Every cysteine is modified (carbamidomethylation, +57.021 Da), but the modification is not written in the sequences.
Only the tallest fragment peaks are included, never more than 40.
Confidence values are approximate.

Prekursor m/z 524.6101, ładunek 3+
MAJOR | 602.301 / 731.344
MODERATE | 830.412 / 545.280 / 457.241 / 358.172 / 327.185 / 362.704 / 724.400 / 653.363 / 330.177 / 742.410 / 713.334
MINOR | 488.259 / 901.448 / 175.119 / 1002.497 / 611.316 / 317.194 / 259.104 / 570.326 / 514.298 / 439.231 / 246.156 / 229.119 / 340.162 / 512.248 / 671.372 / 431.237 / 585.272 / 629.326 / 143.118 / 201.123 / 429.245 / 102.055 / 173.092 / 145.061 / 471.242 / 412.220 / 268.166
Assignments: 175.119 -> y1 +R; 246.156 -> y2 +A; 317.194 -> y3 +A; 431.237 -> y4 +N; 488.259 -> y5 +G; 545.280 -> y6 +G; 602.301 -> y7 +G; 731.344 -> y8 +E; 830.412 -> y9 +V; 901.448 -> y10 +A; 1002.497 -> y11 +T; 145.061 -> b2 +SG; 259.104 -> b4 +GG; 358.172 -> b5 +V; 457.241 -> b6 +V; 570.326 -> b7 +I; 671.372 -> b8 +T; 742.410 -> b9 +A; 585.272 -> y7-NH3; 713.334 -> y8-H2O; 340.162 -> b5-H2O; 439.231 -> b6-H2O; 653.363 -> b8-H2O; 724.400 -> b9-H2O; 330.177 -> a5; 429.245 -> a6; 173.092 -> internal-TA; 201.123 -> internal-VE-CO; 229.119 -> internal-VE; 102.055 -> E immonium
Peptide candidates: {"SGGGVVITAVEGGGNAAR": "99%"}
Modifications: none | Monoisotopic mass: 1570.8063 Da | Precursor error: +1.4 ppm | Bond coverage: 15 of 17 | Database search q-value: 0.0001 | From protein: Rubredoxin family protein (KIW84_025499, A0A9D4YKM3) | Position in protein: 94-111 | Species: Pisum sativum | Stretches of unproven order: S1-G2

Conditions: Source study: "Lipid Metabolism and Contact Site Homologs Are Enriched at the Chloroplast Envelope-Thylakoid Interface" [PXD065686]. The sample was prepared from Lathyrus oleraceus. Experimental condition: material: chloroplast membrane fraction; extract: sucrose gradient membrane fraction, in-gel tryptic digest. Proteins were subjected to digestion with trypsin. Tandem mass spectra were obtained on Orbitrap Eclipse.